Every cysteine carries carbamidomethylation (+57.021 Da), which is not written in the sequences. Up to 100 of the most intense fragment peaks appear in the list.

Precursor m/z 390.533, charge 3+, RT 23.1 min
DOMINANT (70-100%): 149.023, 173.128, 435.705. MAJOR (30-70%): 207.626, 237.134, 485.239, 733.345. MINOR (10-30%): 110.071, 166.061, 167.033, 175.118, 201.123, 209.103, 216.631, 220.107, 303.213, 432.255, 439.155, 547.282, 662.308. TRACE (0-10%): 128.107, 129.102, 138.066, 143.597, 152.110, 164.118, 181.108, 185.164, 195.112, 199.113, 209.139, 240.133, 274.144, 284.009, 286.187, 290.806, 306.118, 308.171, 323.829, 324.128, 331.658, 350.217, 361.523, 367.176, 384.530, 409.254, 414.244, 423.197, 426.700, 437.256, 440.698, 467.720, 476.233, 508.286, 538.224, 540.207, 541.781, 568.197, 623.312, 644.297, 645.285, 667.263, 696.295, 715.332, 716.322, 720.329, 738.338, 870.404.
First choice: SLVHADDEKR
Probability: 0.99
Mods: none
Molecular formula: C48H80N16O18
Protein: Transcription cofactor vestigial-like protein 4 (VGLL4, Q14135)
Position in protein: 13-22
Measured neutral mass: 1168.577 Da
Order taken from the database: none
Peak labels: 175.118: y1, 303.213: y2, 152.110: y2^2, 432.255: y3, 216.631: y3^2, 547.282: y4, 274.144: y4^2, 662.308: y5, 331.658: y5^2, 733.345: y6, 367.176: y6^2, 870.404: y7, 435.705: y7^2, 290.806: y7^3, 485.239: y8^2, 323.829: y8^3, 541.781: y9^2, 361.523: y9^3, 201.123: b2, 508.286: b5, 623.312: b6, 738.338: b7, 286.187: y2-NH3, 143.597: y2-NH3^2, 414.244: y3-H2O, 207.626: y3-H2O^2, 644.297: y5-H2O, 645.285: y5-NH3, 715.332: y6-H2O, 716.322: y6-NH3, 426.700: y7-H2O^2, 476.233: y8-H2O^2, 720.329: b7-H2O, 173.128: a2, 384.530: p-H2O^3, 181.108: internal HA-CO, 209.103: internal HA, 209.139: internal VH-CO, 237.134: internal VH, 308.171: internal VHA, 324.128: internal HAD, 350.217: internal LVH, 423.197: internal VHAD, 439.155: internal HADD, 110.071: Imm-H

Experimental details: Sample organism: Homo sapiens. Note that fragmentation was by HCD.